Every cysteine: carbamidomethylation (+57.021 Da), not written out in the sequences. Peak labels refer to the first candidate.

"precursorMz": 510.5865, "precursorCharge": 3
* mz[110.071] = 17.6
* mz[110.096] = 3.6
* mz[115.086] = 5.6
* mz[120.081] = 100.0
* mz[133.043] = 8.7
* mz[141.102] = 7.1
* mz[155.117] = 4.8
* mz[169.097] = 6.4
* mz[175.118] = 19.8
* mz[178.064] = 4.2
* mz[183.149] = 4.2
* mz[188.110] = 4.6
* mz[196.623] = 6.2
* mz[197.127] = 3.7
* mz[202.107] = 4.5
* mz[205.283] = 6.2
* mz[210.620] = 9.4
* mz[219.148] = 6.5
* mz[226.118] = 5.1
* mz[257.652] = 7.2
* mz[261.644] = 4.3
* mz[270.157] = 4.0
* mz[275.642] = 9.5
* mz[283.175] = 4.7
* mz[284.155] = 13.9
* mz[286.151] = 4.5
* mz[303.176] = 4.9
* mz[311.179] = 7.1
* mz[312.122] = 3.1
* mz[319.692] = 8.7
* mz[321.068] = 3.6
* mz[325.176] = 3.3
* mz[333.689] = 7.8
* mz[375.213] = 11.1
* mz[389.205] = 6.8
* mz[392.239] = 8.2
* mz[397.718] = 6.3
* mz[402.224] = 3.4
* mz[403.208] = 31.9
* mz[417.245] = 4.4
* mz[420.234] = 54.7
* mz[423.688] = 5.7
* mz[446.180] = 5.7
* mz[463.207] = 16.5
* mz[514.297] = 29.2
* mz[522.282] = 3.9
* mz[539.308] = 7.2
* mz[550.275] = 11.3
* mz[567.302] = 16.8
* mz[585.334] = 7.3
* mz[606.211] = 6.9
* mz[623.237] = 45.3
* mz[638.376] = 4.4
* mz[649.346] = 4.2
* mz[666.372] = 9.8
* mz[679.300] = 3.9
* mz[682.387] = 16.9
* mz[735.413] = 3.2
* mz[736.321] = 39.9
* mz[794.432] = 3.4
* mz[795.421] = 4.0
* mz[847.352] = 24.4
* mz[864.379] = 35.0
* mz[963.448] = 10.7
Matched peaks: 175.118: y1 +R; 303.176: y2 +Q; 463.207: y3 +C; 623.237: y4 +C; 312.122: y4(2+); 736.321: y5 +L; 864.379: y6 +Q; 963.448: y7 +V; 155.117: b1 +[+26.0157]-K; 283.175: b3 +GA; 420.234: b4 +H; 210.620: b4(2+); 567.302: b5 +F; 284.155: b5(2+); 666.372: b6 +V; 333.689: b6(2+); 794.432: b7 +Q; 397.718: b7(2+); 286.151: y2-NH3; 446.180: y3-NH3; 606.211: y4-NH3; 847.352: y6-NH3; 402.224: b4-H2O; 403.208: b4-NH3; 202.107: b4-NH3(2+); 550.275: b5-NH3; 275.642: b5-NH3(2+); 649.346: b6-NH3; 325.176: b6-NH3(2+); 389.205: b7-NH3(2+); 392.239: a4; 539.308: a5; 638.376: a6; 321.068: internal-CC; 110.071: immonium H; 120.081: immonium F; 133.043: immonium C(cam)
Best match: [+26.0157]-KGAHFVQLCCQR, 0.90
Modifications: an acetaldehyde adduct on the N-terminus | Monoisotopic mass: 1528.7391 Da | Precursor error: -0.9 ppm | Explained intensity: 76% | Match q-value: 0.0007 | Taxon: Mus musculus | Neutral mass: 1528.738 Da | Residues the ladder does not order: G2-A3

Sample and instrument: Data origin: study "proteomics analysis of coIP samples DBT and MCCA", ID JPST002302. The sample originates from Mus musculus. Recorded for this sample: treatment: anti-MCCA antibody pull-down. The digestion used trypsin. Fragmentation was carried out by HCD, with Q Exactive as the instrument.